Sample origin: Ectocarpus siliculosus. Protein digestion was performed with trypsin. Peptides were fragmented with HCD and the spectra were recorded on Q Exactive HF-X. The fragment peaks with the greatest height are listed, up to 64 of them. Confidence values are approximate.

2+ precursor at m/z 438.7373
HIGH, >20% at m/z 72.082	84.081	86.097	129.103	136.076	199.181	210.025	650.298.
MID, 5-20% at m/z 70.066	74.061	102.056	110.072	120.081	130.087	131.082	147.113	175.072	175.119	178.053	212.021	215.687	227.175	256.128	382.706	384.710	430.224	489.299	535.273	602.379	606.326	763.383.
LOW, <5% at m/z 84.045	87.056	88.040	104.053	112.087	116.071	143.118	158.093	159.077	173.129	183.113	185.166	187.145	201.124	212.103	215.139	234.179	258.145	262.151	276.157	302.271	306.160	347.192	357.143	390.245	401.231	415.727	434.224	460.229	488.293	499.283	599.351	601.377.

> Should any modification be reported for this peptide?
The answer is no.

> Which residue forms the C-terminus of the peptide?
K, lysine.

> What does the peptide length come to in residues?
Length: 8 residues.

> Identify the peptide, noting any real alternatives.
LLDTSAEK
Confidence: 99%

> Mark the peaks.
147.11 -> y1 | 276.16 -> y2 | 347.19 -> y3 | 434.22 -> y4 | 535.27 -> y5 | 650.30 -> y6 | 763.38 -> y7 | 227.18 -> b2 | 129.10 -> y1-H2O | 130.09 -> y1-NH3 | 258.15 -> y2-H2O | 199.18 -> a2 | 430.22 -> p-NH3 2+ | 74.06 -> imm(T) | 84.05 -> imm(E-H2O) | 84.08 -> imm(K-NH3) | 86.10 -> imm(L/I) | 88.04 -> imm(D) | 102.06 -> imm(E)

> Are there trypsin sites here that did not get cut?
There are none.

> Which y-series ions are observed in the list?
y1, y2, y3, y4, y5, y6 and y7.

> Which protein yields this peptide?
Similar to photosystem II oxygen evolving complex protein PsbP in Synechococcus (psbP, D7FNF2), residues 205 to 212.

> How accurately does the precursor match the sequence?
The m/z should be 438.7373 in theory, so the error is 0.0 ppm.